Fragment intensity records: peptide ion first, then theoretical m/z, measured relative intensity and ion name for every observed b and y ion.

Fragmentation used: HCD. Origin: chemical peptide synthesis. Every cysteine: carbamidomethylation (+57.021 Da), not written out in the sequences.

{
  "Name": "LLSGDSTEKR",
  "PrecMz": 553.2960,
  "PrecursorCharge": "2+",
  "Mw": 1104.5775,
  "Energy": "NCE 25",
  "data": [
  {"mass_to_charge": 175.119, "h": 73, "ann": "y1"},
  {"mass_to_charge": 227.175, "h": 252, "ann": "b2"},
  {"mass_to_charge": 303.214, "h": 96, "ann": "y2"},
  {"mass_to_charge": 314.207, "h": 36, "ann": "b3"},
  {"mass_to_charge": 440.212, "h": 529, "ann": "y8(2+)"},
  {"mass_to_charge": 486.256, "h": 22, "ann": "b5"},
  {"mass_to_charge": 620.336, "h": 103, "ann": "y5"},
  {"mass_to_charge": 735.363, "h": 23, "ann": "y6"},
  {"mass_to_charge": 792.385, "h": 158, "ann": "y7"},
  {"mass_to_charge": 803.378, "h": 37, "ann": "b8"},
  {"mass_to_charge": 879.417, "h": 999, "ann": "y8"},
  {"mass_to_charge": 992.501, "h": 122, "ann": "y9"}
]
}

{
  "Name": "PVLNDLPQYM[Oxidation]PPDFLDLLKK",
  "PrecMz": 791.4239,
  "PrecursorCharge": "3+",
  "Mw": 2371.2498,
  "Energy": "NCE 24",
  "data": [
  {"mass_to_charge": 147.113, "h": 34, "ann": "y1"},
  {"mass_to_charge": 197.128, "h": 173, "ann": "b2"},
  {"mass_to_charge": 275.208, "h": 33, "ann": "y2"},
  {"mass_to_charge": 310.213, "h": 62, "ann": "b3"},
  {"mass_to_charge": 424.255, "h": 34, "ann": "b4"},
  {"mass_to_charge": 438.781, "h": 16, "ann": "y7(2+)"},
  {"mass_to_charge": 501.376, "h": 18, "ann": "y4"},
  {"mass_to_charge": 539.282, "h": 75, "ann": "b5"},
  {"mass_to_charge": 544.821, "h": 20, "ann": "y9(2+)"},
  {"mass_to_charge": 593.348, "h": 999, "ann": "y10(2+)"},
  {"mass_to_charge": 616.403, "h": 17, "ann": "y5"},
  {"mass_to_charge": 652.366, "h": 296, "ann": "b6"},
  {"mass_to_charge": 666.865, "h": 231, "ann": "y11(2+)"},
  {"mass_to_charge": 729.487, "h": 14, "ann": "y6"},
  {"mass_to_charge": 748.397, "h": 63, "ann": "y12(2+)"},
  {"mass_to_charge": 749.419, "h": 23, "ann": "b7"},
  {"mass_to_charge": 812.426, "h": 21, "ann": "y13(2+)"},
  {"mass_to_charge": 860.953, "h": 340, "ann": "y14(2+)"},
  {"mass_to_charge": 876.555, "h": 27, "ann": "y7"},
  {"mass_to_charge": 877.478, "h": 372, "ann": "b8"},
  {"mass_to_charge": 917.495, "h": 75, "ann": "y15(2+)"},
  {"mass_to_charge": 975.008, "h": 31, "ann": "y16(2+)"},
  {"mass_to_charge": 1032.030, "h": 112, "ann": "y17(2+)"},
  {"mass_to_charge": 1040.541, "h": 169, "ann": "b9"},
  {"mass_to_charge": 1088.572, "h": 298, "ann": "y18(2+)"},
  {"mass_to_charge": 1138.106, "h": 30, "ann": "y19(2+)"},
  {"mass_to_charge": 1185.688, "h": 822, "ann": "y10"},
  {"mass_to_charge": 1187.577, "h": 160, "ann": "b10"},
  {"mass_to_charge": 1332.723, "h": 60, "ann": "y11"},
  {"mass_to_charge": 1495.786, "h": 29, "ann": "y12"}
]
}

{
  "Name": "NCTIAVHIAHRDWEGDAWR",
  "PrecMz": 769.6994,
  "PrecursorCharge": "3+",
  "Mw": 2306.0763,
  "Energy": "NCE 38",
  "data": [
  {"mass_to_charge": 175.119, "h": 999, "ann": "y1"},
  {"mass_to_charge": 275.081, "h": 361, "ann": "b2"},
  {"mass_to_charge": 432.235, "h": 831, "ann": "y3"},
  {"mass_to_charge": 604.284, "h": 207, "ann": "y5"},
  {"mass_to_charge": 664.300, "h": 203, "ann": "y10(2+)"},
  {"mass_to_charge": 699.819, "h": 202, "ann": "y11(2+)"},
  {"mass_to_charge": 733.326, "h": 202, "ann": "y6"},
  {"mass_to_charge": 756.361, "h": 321, "ann": "y12(2+)"},
  {"mass_to_charge": 824.890, "h": 589, "ann": "y13(2+)"},
  {"mass_to_charge": 874.424, "h": 374, "ann": "y14(2+)"},
  {"mass_to_charge": 909.943, "h": 562, "ann": "y15(2+)"},
  {"mass_to_charge": 919.406, "h": 204, "ann": "y7"},
  {"mass_to_charge": 966.485, "h": 300, "ann": "y16(2+)"},
  {"mass_to_charge": 1034.433, "h": 218, "ann": "y8"}
]
}

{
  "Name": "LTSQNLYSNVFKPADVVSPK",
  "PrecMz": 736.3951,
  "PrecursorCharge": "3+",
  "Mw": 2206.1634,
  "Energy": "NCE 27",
  "data": [
  {"mass_to_charge": 147.113, "h": 52, "ann": "y1"},
  {"mass_to_charge": 215.139, "h": 254, "ann": "b2"},
  {"mass_to_charge": 244.166, "h": 162, "ann": "y2"},
  {"mass_to_charge": 331.198, "h": 110, "ann": "y3"},
  {"mass_to_charge": 470.777, "h": 34, "ann": "y9(2+)"},
  {"mass_to_charge": 529.334, "h": 65, "ann": "y5"},
  {"mass_to_charge": 657.357, "h": 34, "ann": "b6"},
  {"mass_to_charge": 694.383, "h": 286, "ann": "y13(2+)"},
  {"mass_to_charge": 775.914, "h": 695, "ann": "y14(2+)"},
  {"mass_to_charge": 812.451, "h": 356, "ann": "y8"},
  {"mass_to_charge": 832.456, "h": 274, "ann": "y15(2+)"},
  {"mass_to_charge": 889.460, "h": 663, "ann": "b16(2+)"},
  {"mass_to_charge": 889.478, "h": 663, "ann": "y16(2+)"},
  {"mass_to_charge": 940.546, "h": 72, "ann": "y9"},
  {"mass_to_charge": 953.507, "h": 180, "ann": "y17(2+)"},
  {"mass_to_charge": 997.023, "h": 999, "ann": "y18(2+)"},
  {"mass_to_charge": 1047.547, "h": 220, "ann": "y19(2+)"},
  {"mass_to_charge": 1087.615, "h": 96, "ann": "y10"},
  {"mass_to_charge": 1186.683, "h": 36, "ann": "y11"},
  {"mass_to_charge": 1387.758, "h": 67, "ann": "y13"}
]
}

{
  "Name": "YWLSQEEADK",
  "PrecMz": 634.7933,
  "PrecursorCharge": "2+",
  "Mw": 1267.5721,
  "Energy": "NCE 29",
  "data": [
  {"mass_to_charge": 147.113, "h": 32, "ann": "y1"},
  {"mass_to_charge": 262.140, "h": 37, "ann": "y2"},
  {"mass_to_charge": 333.177, "h": 54, "ann": "y3"},
  {"mass_to_charge": 350.150, "h": 528, "ann": "b2"},
  {"mass_to_charge": 460.222, "h": 4, "ann": "y8(2+)"},
  {"mass_to_charge": 462.219, "h": 60, "ann": "y4"},
  {"mass_to_charge": 463.234, "h": 42, "ann": "b3"},
  {"mass_to_charge": 550.266, "h": 6, "ann": "b4"},
  {"mass_to_charge": 553.262, "h": 16, "ann": "y9(2+)"},
  {"mass_to_charge": 591.262, "h": 55, "ann": "y5"},
  {"mass_to_charge": 719.321, "h": 61, "ann": "y6"},
  {"mass_to_charge": 806.353, "h": 578, "ann": "y7"},
  {"mass_to_charge": 807.367, "h": 130, "ann": "b6"},
  {"mass_to_charge": 919.437, "h": 999, "ann": "y8"},
  {"mass_to_charge": 1105.516, "h": 105, "ann": "y9"}
]
}

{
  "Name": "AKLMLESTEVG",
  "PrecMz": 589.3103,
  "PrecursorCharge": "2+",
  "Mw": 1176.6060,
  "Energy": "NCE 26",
  "data": [
  {"mass_to_charge": 175.108, "h": 319, "ann": "y2"},
  {"mass_to_charge": 200.139, "h": 57, "ann": "b2"},
  {"mass_to_charge": 304.150, "h": 15, "ann": "y3"},
  {"mass_to_charge": 313.223, "h": 20, "ann": "b3"},
  {"mass_to_charge": 405.198, "h": 12, "ann": "y4"},
  {"mass_to_charge": 444.264, "h": 71, "ann": "b4"},
  {"mass_to_charge": 492.230, "h": 23, "ann": "y5"},
  {"mass_to_charge": 502.260, "h": 88, "ann": "b9(2+)"},
  {"mass_to_charge": 551.794, "h": 14, "ann": "b10(2+)"},
  {"mass_to_charge": 557.348, "h": 106, "ann": "b5"},
  {"mass_to_charge": 621.273, "h": 19, "ann": "y6"},
  {"mass_to_charge": 686.391, "h": 132, "ann": "b6"},
  {"mass_to_charge": 734.357, "h": 12, "ann": "y7"},
  {"mass_to_charge": 773.423, "h": 51, "ann": "b7"},
  {"mass_to_charge": 874.470, "h": 96, "ann": "b8"},
  {"mass_to_charge": 1003.513, "h": 999, "ann": "b9"}
]
}